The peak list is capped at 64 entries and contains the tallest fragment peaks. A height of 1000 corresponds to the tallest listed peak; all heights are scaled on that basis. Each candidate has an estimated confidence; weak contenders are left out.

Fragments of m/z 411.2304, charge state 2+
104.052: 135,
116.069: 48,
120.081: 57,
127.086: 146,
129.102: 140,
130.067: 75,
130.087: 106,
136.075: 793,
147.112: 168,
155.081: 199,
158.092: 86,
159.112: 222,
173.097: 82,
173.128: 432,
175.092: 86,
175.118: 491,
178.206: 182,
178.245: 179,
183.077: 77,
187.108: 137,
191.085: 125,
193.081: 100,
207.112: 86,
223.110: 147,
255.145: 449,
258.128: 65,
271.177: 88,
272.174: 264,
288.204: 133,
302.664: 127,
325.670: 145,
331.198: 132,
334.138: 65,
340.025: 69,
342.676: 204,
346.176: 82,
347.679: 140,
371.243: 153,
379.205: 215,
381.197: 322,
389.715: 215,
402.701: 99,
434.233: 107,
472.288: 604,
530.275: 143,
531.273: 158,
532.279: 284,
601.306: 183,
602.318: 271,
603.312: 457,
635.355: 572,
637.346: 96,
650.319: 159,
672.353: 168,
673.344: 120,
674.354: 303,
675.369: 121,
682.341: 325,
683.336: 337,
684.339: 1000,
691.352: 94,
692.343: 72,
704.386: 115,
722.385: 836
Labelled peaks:
175.118,y(1)
272.174,y(2)
371.243,y(3)
472.288,y(4)
635.355,y(5)
722.385,y(6)
187.108,b(2)
158.092,y(1)-NH3
255.145,y(2)-NH3
704.386,y(6)-H2O
532.279,b(5)-H2O
159.112,a(2)
136.075,immonium Y
Sequence: VSYTVPR
Est. probability: 99%
Elemental formula: C37H60N10O11 | Cleavages seen: 6 of 6 | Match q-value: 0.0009 | Protein: Uncharacterized protein (I4F81_005232, A0ACC3BXK9) | Location: 259-265 | Observed mass: 820.446 Da

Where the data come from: The material is from Pyropia haitanensis. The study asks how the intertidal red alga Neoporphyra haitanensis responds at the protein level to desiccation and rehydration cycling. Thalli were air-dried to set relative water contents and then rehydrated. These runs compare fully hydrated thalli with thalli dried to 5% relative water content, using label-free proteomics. Recorded for this sample: material: thalli; treatment: hydrated (control). Enzyme used for proteolysis: trypsin. Recorded with HCD fragmentation (instrument: Orbitrap Fusion Lumos).